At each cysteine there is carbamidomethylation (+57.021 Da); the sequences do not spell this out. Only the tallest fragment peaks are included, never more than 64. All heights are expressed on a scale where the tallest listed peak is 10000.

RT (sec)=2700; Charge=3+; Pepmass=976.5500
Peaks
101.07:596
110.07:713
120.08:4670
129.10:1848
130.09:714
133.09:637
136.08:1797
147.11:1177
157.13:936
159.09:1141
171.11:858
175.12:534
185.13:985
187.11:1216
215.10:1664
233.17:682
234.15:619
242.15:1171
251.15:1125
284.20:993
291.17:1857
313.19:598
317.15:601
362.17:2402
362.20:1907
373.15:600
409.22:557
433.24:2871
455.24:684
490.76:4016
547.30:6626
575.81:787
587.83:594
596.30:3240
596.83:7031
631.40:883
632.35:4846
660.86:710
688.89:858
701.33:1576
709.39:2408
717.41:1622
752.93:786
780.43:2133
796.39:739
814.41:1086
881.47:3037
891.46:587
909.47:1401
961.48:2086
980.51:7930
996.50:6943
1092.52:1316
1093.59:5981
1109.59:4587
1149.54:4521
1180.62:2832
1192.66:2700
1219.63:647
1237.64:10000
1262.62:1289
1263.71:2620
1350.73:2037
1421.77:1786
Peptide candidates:
- SVKLHLETDSLALVALGALDTALYAAGSK (0.90)
Mods: none
Molecular formula: C131H219N33O42
Precursor error: +9.1 ppm
Precursor neutral mass: 2926.628 Da
Annotation:
110.07: imm H
129.10: y1-H2O
130.09: y1-NH3
136.08: imm Y
147.11: y1
187.11: b2
234.15: y2
242.15: ALG internal
284.20: ALV internal
291.17: y3
313.19: ALGA internal
362.20: y4
433.24: y5
596.30: y6
709.39: y7
780.43: y8
881.47: y9
996.50: y10
1109.59: y11
1180.62: y12
1219.63: y13-H2O
1237.64: y13
1350.73: y14
1421.77: y15

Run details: The sample analysed here came from Homo sapiens. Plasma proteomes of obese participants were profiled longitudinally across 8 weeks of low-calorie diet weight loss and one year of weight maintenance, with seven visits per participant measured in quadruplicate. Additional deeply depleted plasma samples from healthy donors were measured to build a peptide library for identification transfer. Sample details: material: blood plasma; clinical group: obesity; extract: undepleted plasma digest. Method used for fragmentation: HCD.